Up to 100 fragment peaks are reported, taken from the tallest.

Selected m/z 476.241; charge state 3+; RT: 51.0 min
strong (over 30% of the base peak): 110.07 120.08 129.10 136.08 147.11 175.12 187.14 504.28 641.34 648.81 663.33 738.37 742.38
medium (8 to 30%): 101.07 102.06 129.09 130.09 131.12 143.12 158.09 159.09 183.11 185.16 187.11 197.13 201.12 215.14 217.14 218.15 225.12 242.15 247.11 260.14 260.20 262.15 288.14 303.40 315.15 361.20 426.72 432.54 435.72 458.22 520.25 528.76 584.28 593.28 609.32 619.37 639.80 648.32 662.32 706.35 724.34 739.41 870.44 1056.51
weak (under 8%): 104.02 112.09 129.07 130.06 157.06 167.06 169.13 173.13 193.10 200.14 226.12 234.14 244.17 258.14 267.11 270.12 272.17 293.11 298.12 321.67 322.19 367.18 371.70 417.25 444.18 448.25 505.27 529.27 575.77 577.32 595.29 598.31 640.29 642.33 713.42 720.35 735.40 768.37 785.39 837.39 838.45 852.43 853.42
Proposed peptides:
- LQEWQTHSLER, probability 0.99
Molecular formula: C62H95N19O20 | Neutral mass: 1425.701 Da
Ion assignments: 175.12 y(1), 110.07 imm H, 648.81 y(10)-NH3^2, 742.38 y(6), 504.28 y(4), 641.34 y(5), 101.07 imm Q, 584.28 y(9)-H2O^2, 870.44 y(7), 159.09 imm W, 242.15 b(2), 102.06 imm E, 528.76 y(8)^2, 435.72 y(7)^2, 520.25 y(8)-NH3^2, 648.32 y(10)-H2O^2, 225.12 b(2)-NH3, 1056.51 y(8), 158.09 y(1)-NH3, 426.72 y(7)-H2O^2, 593.28 y(9)^2, 371.70 y(6)^2, 853.42 y(7)-NH3, 852.43 y(7)-H2O, 768.37 b(6)-H2O, 417.25 y(3), 112.09 imm R-NH3, 444.18 internal QEW

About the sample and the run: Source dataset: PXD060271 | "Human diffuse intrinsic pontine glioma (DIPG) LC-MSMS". Material from Homo sapiens was analysed. Sample conditions: material: cells; extract: anti-Flag immunoprecipitation. Enzyme used for proteolysis: trypsin. Instrument used: Q Exactive HF. Fragmentation used: HCD.